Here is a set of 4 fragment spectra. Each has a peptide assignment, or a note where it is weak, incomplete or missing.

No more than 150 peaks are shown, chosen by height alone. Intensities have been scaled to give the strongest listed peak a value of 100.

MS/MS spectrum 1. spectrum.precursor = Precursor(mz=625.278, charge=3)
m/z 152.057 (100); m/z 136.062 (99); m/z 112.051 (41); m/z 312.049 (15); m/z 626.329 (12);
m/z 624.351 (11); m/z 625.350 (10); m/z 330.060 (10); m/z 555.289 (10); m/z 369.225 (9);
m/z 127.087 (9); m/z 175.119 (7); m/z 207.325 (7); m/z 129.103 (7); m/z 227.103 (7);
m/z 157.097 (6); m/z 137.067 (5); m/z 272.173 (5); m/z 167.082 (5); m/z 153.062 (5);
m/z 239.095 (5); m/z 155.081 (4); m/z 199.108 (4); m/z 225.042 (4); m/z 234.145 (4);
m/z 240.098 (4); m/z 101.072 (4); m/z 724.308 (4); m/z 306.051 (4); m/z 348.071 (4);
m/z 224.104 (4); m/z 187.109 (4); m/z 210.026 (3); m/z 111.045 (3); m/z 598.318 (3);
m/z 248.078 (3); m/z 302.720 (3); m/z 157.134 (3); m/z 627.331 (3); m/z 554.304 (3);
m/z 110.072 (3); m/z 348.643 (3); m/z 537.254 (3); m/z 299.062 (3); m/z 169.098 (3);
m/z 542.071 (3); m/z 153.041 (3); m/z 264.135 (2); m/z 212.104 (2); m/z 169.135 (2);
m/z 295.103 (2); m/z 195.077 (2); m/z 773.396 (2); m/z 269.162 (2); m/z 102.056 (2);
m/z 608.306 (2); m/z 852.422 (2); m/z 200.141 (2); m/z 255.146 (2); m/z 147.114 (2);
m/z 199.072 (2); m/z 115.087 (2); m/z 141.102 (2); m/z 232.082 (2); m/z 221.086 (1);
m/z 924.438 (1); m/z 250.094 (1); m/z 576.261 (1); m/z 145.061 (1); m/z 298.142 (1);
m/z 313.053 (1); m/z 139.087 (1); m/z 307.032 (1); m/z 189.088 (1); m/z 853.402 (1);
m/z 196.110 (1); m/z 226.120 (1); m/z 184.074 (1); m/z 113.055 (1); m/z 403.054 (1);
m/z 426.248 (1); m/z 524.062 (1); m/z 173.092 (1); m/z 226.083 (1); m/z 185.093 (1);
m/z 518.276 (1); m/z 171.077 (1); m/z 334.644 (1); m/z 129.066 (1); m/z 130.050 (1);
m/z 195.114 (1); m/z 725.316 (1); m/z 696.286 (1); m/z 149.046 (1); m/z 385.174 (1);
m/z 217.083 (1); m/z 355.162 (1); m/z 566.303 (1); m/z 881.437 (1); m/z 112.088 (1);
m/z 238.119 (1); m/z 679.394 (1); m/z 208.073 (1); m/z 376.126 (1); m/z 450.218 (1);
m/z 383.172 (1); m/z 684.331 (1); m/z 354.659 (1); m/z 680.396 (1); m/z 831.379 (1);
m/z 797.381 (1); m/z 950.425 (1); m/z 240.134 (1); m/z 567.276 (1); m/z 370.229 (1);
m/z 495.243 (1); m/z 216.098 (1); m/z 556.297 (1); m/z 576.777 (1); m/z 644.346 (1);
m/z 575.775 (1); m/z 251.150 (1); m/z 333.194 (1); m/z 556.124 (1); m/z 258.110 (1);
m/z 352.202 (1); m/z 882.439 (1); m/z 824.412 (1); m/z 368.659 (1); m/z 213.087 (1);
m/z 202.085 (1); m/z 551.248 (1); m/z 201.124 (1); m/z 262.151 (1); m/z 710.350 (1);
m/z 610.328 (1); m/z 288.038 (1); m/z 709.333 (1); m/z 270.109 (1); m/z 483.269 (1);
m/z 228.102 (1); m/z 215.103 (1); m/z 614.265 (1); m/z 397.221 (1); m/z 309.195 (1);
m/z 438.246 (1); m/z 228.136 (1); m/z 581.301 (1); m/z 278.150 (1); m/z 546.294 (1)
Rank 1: RTVS[Phospho]EAPEAGSTASTDSK - 0.65 / RT[Phospho]VSEAPEAGSTASTDSK - 0.25
Explained peaks for the first candidate: imm. E 102.056 | imm. R-NH3 112.088 | y1-H2O 129.103 | y1 147.114 | y2 234.145 | b5-H3PO4^2 278.150 | b4-H3PO4 426.248 | y4 450.218 | y5 537.254 | b5-H3PO4 555.289 | b5-H3PO4 isotope 556.297 | y12^2 575.775 | y7 709.333 | b6 724.308 | b6 isotope 725.316 | b8-H3PO4 852.422 | y9 853.402 | y10 924.438

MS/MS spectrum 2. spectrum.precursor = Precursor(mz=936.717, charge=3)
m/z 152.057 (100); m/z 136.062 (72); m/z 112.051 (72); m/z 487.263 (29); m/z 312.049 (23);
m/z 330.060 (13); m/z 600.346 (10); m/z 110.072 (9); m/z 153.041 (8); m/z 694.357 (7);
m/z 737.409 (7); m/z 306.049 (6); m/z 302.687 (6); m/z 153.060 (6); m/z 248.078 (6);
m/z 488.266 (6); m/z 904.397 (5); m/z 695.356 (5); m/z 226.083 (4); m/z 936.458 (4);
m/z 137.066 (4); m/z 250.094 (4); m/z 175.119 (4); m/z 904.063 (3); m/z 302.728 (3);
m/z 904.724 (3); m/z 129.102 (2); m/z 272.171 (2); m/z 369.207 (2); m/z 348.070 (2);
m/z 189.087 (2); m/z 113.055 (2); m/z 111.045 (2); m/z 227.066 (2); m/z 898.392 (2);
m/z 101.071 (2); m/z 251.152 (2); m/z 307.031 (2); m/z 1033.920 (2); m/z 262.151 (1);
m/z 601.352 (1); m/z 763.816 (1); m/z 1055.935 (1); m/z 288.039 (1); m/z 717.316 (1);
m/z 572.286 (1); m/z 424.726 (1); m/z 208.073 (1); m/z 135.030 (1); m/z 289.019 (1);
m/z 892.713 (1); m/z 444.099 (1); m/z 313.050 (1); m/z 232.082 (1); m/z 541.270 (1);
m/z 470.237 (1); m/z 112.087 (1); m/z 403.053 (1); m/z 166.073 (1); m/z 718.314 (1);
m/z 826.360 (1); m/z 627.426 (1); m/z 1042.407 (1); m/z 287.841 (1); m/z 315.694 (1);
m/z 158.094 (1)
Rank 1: DTQESRPESENDS[Phospho]GDDTQHLPQSR - 0.40 / DTQESRPES[Phospho]ENDSGDDTQHLPQSR - 0.40 / DT[Phospho]QESRPESENDSGDDTQHLPQSR - 0.05
Explained peaks for the first candidate: imm. Q 101.071 | imm. H 110.072 | imm. R-NH3 112.087 | y1-NH3 158.094 | y1 175.119 | a2 189.087 | y2 262.151 | y6^2 369.207 | y7-NH3^2 424.726 | y4-NH3 470.237 | y4 487.263 | y4 isotope 488.266 | y9^2 541.270 | y5 600.346 | y5 isotope 601.352 | b6 717.316 | b6 isotope 718.314 | y6 737.409 | parent-H3PO4^3 904.063 | parent-H3PO4^3 isotope 904.397 | parent-H3PO4^3 2nd isotope 904.724

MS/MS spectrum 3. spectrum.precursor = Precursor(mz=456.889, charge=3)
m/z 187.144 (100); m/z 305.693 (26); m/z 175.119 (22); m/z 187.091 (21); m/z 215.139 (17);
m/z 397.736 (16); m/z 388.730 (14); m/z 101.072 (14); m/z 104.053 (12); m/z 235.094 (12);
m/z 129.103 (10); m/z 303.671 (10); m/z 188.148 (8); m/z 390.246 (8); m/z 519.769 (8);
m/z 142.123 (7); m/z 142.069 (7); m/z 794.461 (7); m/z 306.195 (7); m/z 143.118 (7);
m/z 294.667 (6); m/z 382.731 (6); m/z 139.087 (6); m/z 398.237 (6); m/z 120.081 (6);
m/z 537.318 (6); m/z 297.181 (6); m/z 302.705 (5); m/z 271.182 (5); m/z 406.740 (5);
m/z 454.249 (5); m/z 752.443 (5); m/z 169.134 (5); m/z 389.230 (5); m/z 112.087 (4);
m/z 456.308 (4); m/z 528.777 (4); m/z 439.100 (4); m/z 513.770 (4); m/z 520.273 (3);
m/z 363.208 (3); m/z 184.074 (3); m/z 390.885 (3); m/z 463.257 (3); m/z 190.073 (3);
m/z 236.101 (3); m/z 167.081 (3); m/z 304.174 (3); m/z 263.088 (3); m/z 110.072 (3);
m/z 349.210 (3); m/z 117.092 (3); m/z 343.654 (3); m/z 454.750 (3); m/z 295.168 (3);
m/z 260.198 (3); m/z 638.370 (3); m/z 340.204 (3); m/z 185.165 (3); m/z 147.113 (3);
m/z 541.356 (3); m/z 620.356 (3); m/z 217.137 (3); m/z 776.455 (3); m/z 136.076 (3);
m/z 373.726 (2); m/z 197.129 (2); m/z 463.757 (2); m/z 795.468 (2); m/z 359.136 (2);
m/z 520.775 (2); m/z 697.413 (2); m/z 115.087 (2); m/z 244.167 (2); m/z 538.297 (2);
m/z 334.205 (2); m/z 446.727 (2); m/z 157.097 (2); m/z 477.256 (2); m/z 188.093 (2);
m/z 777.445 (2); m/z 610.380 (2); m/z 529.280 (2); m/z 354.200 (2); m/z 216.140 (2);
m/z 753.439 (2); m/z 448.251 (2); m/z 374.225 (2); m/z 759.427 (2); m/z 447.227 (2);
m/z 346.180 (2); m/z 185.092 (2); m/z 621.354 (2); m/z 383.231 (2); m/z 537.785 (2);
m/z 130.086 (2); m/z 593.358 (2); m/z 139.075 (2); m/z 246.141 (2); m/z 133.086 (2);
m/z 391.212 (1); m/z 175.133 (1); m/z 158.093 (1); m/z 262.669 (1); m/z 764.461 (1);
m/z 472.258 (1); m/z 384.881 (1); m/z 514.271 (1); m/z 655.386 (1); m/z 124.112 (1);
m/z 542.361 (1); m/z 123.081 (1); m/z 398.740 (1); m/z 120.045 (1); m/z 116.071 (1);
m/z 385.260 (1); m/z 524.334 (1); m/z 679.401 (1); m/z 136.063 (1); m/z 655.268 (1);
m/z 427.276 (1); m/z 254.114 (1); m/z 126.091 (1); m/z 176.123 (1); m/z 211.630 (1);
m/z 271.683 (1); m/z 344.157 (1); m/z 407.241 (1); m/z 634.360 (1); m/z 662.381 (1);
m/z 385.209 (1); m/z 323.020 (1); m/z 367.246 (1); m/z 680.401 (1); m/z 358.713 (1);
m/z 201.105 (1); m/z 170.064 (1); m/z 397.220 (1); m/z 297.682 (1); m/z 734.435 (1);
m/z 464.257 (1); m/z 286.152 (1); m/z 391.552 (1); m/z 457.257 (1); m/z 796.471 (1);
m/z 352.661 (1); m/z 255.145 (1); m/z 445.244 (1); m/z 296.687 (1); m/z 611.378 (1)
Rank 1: TIMMPSS[Phospho]PIRR - 0.95
Explained peaks: imm. M 104.053 | imm. R-NH3 112.087 | internal PS-CO 157.097 | y1-NH3 158.093 | internal PS-H2O 167.081 | y1 175.119 | y1 isotope 176.123 | internal PS 185.092 | a2 187.144 | a2 isotope 188.148 | b2-H2O 197.129 | b2 215.139 | b2 isotope 216.140 | internal MM-CO 235.094 | y4-NH3^2 262.669 | internal MM 263.088 | y4^2 271.182 | y4^2 isotope 271.683 | y5-H3PO4^2 305.693 | y5-H3PO4^2 isotope 306.195 | b3 346.180 | y6-H3PO4^2 349.210 | internal PIR 367.246 | y7-H3PO4^2 397.736 | y7-H3PO4^2 isotope 398.237 | y7-H3PO4^2 2nd isotope 398.740 | y3-NH3 427.276 | y7^2 446.727 | y7^2 isotope 447.227 | y8-H3PO4^2 463.257 | y8-H3PO4^2 isotope 463.757 | y8-H3PO4^2 2nd isotope 464.257 | y4-NH3 524.334 | y9-H3PO4^2 528.777 | y9-H3PO4^2 isotope 529.280 | y4 541.356 | y4 isotope 542.361 | y5-H3PO4 610.380 | y5-H3PO4 isotope 611.378 | y6-H3PO4 697.413 | y7-H3PO4 794.461 | y7-H3PO4 isotope 795.468 | y7-H3PO4 2nd isotope 796.471

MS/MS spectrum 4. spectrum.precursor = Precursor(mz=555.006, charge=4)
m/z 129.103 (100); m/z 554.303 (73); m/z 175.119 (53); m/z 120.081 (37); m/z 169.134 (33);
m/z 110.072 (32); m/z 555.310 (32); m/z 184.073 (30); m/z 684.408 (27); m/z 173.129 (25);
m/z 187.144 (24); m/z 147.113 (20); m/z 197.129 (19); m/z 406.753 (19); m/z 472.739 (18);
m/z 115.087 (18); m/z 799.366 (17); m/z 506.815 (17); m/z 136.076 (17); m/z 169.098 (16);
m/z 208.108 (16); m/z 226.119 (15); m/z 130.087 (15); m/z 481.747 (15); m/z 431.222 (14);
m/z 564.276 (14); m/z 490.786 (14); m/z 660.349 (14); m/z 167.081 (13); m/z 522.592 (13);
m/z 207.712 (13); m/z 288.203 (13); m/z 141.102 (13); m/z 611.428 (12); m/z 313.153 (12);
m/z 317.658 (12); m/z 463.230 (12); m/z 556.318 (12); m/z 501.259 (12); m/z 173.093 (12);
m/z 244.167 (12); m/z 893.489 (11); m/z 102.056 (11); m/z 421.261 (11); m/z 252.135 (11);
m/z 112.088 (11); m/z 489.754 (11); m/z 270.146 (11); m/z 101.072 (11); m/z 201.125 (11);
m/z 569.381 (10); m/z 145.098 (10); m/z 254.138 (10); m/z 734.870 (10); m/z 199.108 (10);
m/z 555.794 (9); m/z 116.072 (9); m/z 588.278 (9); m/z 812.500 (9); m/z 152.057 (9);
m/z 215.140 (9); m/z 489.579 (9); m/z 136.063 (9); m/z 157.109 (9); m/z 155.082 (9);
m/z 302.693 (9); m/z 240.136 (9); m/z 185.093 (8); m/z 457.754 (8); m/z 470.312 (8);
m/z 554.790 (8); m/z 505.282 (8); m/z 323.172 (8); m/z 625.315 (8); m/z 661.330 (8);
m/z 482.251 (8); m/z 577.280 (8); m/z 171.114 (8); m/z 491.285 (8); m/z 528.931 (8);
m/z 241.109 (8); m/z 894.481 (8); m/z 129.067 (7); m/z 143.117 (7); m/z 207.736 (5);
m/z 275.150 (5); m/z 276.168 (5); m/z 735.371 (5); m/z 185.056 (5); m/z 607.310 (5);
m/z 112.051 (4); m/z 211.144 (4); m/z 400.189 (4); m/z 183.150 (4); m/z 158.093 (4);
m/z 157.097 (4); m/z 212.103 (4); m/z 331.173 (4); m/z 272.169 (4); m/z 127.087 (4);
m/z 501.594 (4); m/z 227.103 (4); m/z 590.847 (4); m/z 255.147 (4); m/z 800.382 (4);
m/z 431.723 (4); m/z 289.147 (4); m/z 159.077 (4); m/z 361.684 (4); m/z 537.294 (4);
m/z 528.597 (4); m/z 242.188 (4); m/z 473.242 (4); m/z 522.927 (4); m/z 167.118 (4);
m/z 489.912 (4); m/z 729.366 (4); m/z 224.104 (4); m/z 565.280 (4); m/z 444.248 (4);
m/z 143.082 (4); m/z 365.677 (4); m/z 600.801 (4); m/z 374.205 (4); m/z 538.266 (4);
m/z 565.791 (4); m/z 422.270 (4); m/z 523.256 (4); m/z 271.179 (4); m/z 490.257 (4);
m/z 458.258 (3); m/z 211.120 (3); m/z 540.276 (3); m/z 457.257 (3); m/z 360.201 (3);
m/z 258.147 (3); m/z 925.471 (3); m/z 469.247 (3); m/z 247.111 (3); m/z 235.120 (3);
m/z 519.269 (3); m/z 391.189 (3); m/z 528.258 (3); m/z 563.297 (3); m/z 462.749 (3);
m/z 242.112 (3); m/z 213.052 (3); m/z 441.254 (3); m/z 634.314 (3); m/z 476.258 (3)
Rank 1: ARPDHGLNT[Phospho]PATASSPTSNSR - 0.65 / ARPDHGLNTPATASS[Phospho]PTSNSR - 0.10 / ARPDHGLNTPAT[Phospho]ASSPTSNSR - 0.10
Explained peaks for the first candidate: imm. H 110.072 | imm. R-NH3 112.088 | y1-H2O 157.109 | y1-NH3 158.093 | y1 175.119 | b2-NH3 211.120 | b6^3 212.103 | b5^2 289.147 | b6^2 317.658 | y6^2 331.173 | y7-H2O^2 365.677 | b7^2 374.205 | b8^2 431.222 | b8^2 isotope 431.723 | y4 463.230 | b9-H3PO4^2 472.739 | b9-H3PO4^2 isotope 473.242 | y5 564.276 | y5 isotope 565.280 | b5 577.280 | y12^2 588.278 | b12-H3PO4^2 607.310 | b6 634.314 | y6 661.330

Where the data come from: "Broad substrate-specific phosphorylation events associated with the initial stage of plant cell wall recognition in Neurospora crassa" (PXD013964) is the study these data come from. The analysed material came from Neurospora crassa. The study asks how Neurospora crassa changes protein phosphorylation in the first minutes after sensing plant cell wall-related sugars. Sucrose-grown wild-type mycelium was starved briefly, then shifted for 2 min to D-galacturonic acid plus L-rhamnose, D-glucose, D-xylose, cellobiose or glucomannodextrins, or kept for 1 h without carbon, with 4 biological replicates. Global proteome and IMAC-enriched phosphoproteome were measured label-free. Cleavage enzyme: trypsin. Instrument for these spectra: Q Exactive.